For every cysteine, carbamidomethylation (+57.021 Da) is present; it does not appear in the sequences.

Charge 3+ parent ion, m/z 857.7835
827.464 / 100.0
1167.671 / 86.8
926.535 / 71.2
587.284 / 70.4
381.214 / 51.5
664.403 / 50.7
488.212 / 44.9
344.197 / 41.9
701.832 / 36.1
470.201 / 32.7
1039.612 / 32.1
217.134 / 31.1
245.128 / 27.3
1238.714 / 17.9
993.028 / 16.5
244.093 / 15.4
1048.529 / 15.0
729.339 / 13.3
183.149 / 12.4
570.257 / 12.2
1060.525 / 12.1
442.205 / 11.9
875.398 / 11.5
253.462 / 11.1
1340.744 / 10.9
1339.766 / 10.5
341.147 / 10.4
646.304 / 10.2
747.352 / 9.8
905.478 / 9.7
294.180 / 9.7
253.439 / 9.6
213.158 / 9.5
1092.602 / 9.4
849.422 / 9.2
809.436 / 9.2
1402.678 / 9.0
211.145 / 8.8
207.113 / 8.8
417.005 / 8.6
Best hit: ENPFVPIGCFATAGALVYGLLSFK
How sure: almost certain, 99%
Chemical formula: C122H183N27O32S
Calculated monoisotopic mass: 2570.3243 Da
Precursor error: +1.7 ppm
Intensity explained: 79%
Bonds covered: 13 of 23
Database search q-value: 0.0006
From protein: HIG1 domain-containing protein (NEMVEDRAFT_v1g184188, A7S0L4)
Species: Nematostella vectensis
Precursor neutral mass: 2570.329 Da
Interpreted peaks:
mz,ion
294.18,y2
381.21,y3
664.40,y6
827.46,y7
926.54,y8
1039.61,y9
1167.67,y11
1238.71,y12
1339.77,y13
993.03,y19^2+
244.09,b2
341.15,b3
488.21,b4
587.28,b5
470.20,b4-18
570.26,b5-17
183.15,PI-28 internal
211.15,PI internal
213.16,LV internal
217.13,PF-28 internal
245.13,PF internal
344.20,PFV internal
646.30,PIGCFA internal

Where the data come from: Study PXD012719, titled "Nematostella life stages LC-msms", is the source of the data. The sample is from Nematostella vectensis. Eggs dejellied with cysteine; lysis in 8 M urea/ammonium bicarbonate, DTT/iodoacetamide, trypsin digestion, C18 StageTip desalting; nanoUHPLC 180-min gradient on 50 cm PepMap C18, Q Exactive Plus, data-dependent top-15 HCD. The digesting enzyme was trypsin. Fragment m/z values are singly charged equivalents where a charge could be assigned, and as recorded otherwise.